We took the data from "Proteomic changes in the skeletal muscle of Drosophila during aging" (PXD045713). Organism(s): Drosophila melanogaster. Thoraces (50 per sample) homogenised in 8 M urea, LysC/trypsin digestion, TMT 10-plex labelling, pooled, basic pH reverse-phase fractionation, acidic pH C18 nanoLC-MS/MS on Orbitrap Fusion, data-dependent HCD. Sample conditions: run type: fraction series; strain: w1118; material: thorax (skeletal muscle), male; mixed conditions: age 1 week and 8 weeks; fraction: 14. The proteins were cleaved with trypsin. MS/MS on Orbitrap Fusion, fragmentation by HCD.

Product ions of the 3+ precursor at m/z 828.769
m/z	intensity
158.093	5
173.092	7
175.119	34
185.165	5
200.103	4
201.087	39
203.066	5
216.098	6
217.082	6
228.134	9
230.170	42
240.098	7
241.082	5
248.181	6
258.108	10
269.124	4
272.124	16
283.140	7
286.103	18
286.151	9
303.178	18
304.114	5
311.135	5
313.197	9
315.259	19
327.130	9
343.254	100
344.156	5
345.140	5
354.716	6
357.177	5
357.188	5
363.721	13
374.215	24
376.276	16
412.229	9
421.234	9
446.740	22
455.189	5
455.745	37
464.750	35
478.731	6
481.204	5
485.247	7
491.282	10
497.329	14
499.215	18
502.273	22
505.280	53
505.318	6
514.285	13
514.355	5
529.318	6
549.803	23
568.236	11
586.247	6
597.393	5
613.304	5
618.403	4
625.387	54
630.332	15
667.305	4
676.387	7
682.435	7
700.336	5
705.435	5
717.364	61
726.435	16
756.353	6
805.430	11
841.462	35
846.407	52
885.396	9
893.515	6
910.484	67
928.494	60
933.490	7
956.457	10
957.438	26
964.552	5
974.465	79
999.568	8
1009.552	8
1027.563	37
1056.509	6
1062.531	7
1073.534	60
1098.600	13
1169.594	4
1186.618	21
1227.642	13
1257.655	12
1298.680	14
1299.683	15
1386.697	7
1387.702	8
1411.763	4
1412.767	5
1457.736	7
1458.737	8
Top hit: (+229.16)-IPGQTDSVAEALVQESQQAQR (secure, 99%)
Mods: a TMT 6/10/11-plex tag on the N-terminus | Chemical formula: C101[13C]4H175N30[15N]O38 | Explained intensity: 76% | Bonds covered: 19 of 20 | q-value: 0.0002 | From protein: GH07340p (Dmel\CG7556, Q9VWL4) | Position in protein: 355-375 | Organism: Drosophila melanogaster | Neutral mass: 2483.285 Da | Order not fixed by the main ion series: P2-G3
Annotated peaks: y1-NH3+ 158.093 | int. AE-CO 173.092 | y1+ 175.119 | int. QA 200.103 | int. AE 201.087 | int. DS 203.066 | int. SQ 216.098 | int. TD 217.082 | int. VQ 228.134 | intact tag 230.170 | int. QE-H2O 240.098 | int. QE 258.108 | int. AEA 272.124 | int. PGQ 283.140 | int. TDS-H2O 286.103 | y2-NH3+ 286.151 | y2+ 303.178 | int. TDS 304.114 | a1+ 315.259 | int. QTD-H2O 327.130 | b1+ 343.254 | int. SQQ 344.156 | int. QTD 345.140 | int. VQE 357.177 | y3-NH3+ 357.188 | y3+ 374.215 | y8-H2O++ 478.731 | y4-NH3+ 485.247 | b3+ 497.329 | int. PGQTD 499.215 | y4+ 502.273 | int. PGQTDS 586.247 | a4+ 597.393 | y5-NH3+ 613.304 | b4+ 625.387 | y5+ 630.332 | y6-NH3+ 700.336 | y6+ 717.364 | b5+ 726.435 | b6+ 841.462 | y7+ 846.407 | b7-H2O+ 910.484 | b7+ 928.494 | y8-H2O+ 956.457 | y8-NH3+ 957.438 | y8+ 974.465 | a8+ 999.568 | b8-H2O+ 1009.552 | b8+ 1027.563 | y9-NH3+ 1056.509 | y9+ 1073.534 | b9+ 1098.600 | y10-NH3+ 1169.594 | y10+ 1186.618 | b10+ 1227.642 | y11+ 1257.655 | b11+ 1298.680 | b11+ isotope 1299.683 | y12+ 1386.697 | y12+ isotope 1387.702 | b12+ 1411.763 | b12+ isotope 1412.767 | y13+ 1457.736 | y13+ isotope 1458.737